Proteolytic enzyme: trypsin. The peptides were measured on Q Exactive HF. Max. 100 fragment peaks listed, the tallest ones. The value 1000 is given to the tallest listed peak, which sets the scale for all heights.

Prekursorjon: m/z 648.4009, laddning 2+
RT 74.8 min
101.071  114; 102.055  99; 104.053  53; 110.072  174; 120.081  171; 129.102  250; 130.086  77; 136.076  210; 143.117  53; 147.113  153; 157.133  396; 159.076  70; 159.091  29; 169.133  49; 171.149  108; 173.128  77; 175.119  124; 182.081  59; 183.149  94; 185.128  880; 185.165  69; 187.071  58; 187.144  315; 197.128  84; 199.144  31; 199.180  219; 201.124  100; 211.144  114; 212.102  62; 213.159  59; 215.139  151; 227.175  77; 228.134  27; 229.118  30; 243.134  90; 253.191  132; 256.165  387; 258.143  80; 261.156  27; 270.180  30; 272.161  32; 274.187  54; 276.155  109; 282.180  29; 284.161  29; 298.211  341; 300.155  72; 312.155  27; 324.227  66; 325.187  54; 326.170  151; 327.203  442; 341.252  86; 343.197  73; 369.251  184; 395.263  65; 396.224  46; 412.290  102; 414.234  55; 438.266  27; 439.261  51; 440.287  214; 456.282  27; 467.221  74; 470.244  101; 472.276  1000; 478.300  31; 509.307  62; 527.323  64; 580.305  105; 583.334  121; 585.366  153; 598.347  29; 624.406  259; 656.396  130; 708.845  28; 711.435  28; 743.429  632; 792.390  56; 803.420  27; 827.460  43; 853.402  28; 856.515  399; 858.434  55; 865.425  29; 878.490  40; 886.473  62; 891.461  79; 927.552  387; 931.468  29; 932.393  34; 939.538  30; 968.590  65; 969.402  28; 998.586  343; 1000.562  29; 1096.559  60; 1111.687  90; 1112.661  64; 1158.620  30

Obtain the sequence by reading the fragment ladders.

Given a precursor m/z of 648.4009 and a charge of 2+, the neutral mass equals 1294.787 Da.

Stepping through the y ions from the C-terminus, beginning from water plus a proton (19.018):
y1 147.113: +128.095 = K
y2 276.155: +129.042 = E
y4 472.276: +196.121 = possibly P + V (order not shown)
y5 585.366: +113.090 = L/I
y6 656.396: +71.030 = A
y7 743.429: +87.033 = S
y8 856.515: +113.086 = L/I
y9 927.552: +71.037 = A
y10 998.586: +71.034 = A
From the last y ion up to MH+: 297.21 = an unread stretch

b ladder from the N-terminus, baseline proton = 1.007:
b2 185.128: +184.121 = possibly A + L/I (order not shown)
b3 298.211: +113.083 = L/I
b4 369.251: +71.040 = A
b5 440.287: +71.036 = A
b(n) 711.435: +271.148 = possibly D + R (order not shown)

So far the sequence reads [184.121]LAALSAL[196.121]EK, with masses in place of the unread parts. Leu and Ile weigh the same, so both are written L.

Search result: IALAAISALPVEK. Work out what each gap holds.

IA accounts for the 184.121 gap (calc. 184.121).
PV accounts for the 196.121 gap (calc. 196.121).
Peptide mass: 1294.786 Da (calculated).

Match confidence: 0.99
Annotation: y1 at 147.113, y2 at 276.155, y4 at 472.276, y5 at 585.366, y6 at 656.396, y7 at 743.429, y8 at 856.515, y9 at 927.552, y10 at 998.586, b2 at 185.128, b3 at 298.211, b4 at 369.251, b5 at 440.287, b8 at 711.435, y1-H2O at 129.102, y1-NH3 at 130.086, y2-H2O at 258.143, a2 at 157.133, a4 at 341.252, a5 at 412.290, int(SA) at 159.076, int(PV-CO) at 169.133, int(IS-CO) at 173.128, int(LP-CO) at 183.149, int(PV) at 197.128, int(IS) at 201.124, int(LP) at 211.144, int(VE) at 229.118, int(ALA) at 256.165, int(AIS) at 272.161, int(ALP) at 282.180, int(PVE) at 326.170, int(ALAA) at 327.203, int(AAIS) at 343.197, immonium E at 102.055
Likely interfering peptide: THEVIPDVIDTVPPAIVK [z=3] - b4 at 467.221, b5 at 580.305, y6 at 624.406, b7 at 792.390, b8 at 891.461